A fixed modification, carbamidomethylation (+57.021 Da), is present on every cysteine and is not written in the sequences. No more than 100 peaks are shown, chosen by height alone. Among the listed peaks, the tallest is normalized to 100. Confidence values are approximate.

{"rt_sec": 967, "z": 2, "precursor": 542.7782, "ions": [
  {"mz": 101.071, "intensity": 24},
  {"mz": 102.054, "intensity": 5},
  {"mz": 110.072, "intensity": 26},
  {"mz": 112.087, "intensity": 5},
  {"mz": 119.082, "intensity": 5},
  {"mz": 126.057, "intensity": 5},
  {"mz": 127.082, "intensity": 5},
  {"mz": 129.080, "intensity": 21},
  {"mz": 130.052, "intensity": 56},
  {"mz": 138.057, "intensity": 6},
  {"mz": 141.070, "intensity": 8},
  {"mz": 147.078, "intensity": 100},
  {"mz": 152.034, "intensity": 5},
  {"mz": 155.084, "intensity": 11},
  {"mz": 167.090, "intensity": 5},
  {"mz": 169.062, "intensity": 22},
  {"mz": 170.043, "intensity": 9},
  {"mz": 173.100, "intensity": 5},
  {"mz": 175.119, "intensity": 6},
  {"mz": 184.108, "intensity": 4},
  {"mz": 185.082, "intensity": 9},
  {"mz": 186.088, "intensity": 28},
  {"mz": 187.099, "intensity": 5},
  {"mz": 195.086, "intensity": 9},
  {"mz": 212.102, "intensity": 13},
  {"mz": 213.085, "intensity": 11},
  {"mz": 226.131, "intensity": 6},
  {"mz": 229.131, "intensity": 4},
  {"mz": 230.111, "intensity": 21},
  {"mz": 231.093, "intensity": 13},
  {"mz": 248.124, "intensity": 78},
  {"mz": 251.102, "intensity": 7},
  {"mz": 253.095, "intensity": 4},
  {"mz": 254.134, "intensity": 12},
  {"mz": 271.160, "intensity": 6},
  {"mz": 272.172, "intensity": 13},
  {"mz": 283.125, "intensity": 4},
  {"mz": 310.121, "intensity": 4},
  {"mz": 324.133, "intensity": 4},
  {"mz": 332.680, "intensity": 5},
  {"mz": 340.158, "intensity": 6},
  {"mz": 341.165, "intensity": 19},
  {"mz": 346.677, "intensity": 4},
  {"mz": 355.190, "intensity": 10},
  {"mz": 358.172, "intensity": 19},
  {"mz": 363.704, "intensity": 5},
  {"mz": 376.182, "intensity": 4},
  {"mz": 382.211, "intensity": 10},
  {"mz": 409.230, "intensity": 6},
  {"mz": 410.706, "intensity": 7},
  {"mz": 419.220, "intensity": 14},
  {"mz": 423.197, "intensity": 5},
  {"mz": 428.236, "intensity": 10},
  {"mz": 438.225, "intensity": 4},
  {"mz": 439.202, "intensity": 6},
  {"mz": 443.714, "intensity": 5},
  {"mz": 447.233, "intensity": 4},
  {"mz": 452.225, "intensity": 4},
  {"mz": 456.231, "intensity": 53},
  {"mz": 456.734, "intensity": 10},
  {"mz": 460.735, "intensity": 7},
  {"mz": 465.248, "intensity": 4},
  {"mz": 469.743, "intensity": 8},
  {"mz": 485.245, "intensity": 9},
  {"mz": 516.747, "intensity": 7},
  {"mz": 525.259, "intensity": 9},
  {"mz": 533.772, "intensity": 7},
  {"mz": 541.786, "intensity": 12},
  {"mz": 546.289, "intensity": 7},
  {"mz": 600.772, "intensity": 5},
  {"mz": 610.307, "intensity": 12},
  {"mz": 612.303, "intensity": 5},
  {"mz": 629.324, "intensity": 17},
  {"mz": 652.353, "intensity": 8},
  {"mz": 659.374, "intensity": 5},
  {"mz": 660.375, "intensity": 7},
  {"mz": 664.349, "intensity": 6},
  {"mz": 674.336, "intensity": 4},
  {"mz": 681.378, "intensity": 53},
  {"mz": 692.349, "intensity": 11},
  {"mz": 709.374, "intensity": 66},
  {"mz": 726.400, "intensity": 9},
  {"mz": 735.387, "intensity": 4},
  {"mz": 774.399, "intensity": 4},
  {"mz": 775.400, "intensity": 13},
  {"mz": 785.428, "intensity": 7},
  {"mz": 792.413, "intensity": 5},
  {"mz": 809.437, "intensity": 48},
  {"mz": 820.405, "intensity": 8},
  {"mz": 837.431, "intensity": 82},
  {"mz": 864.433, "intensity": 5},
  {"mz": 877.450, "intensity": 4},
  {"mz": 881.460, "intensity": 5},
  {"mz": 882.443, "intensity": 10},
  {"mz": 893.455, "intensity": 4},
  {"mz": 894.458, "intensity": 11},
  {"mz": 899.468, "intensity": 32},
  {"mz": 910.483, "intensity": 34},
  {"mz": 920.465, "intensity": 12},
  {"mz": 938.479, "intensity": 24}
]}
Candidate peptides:
1) GQNRPGVQTQ, probability 0.99
Molecular formula: C43H73N17O16
Backbone bonds with an ion: 7 of 9
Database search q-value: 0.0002
Protein match: Cornulin (CRNN, Q9UBG3)
Position in protein: 146-155
Stretches of unproven order: G1-Q2, P5-G6
Marked peaks: Imm-Q 101.071, Imm-R-NH3 112.087, y1 147.078, b2-NH3 169.062, b2 186.088, y2-H2O 230.111, y2 248.124, b7-NH3^2+ 346.677, b7^2+ 355.190, y3-H2O 358.172, y3 376.182, int PGVQ 382.211, b8-NH3^2+ 410.706, b8^2+ 419.220, a4 428.236, b4-H2O 438.225, b4-NH3 439.202, b4 456.231, b9-H2O^2+ 460.735, b9^2+ 469.743, precursor-H2O^2+ 533.772, b6 610.307, y6-NH3 612.303, y6 629.324, a7 681.378, b7-NH3 692.349, b7 709.374, y7 785.428, a8 809.437, b8-NH3 820.405, b8 837.431, y8-H2O 881.460, y8-NH3 882.443, y8 899.468, a9 910.483, b9-H2O 920.465, b9 938.479

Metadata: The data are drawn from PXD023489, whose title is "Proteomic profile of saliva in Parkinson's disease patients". Sample source (organism): Homo sapiens. Sample conditions: material: saliva. Proteins were subjected to digestion with trypsin. What were the spectra measured on? Q Exactive.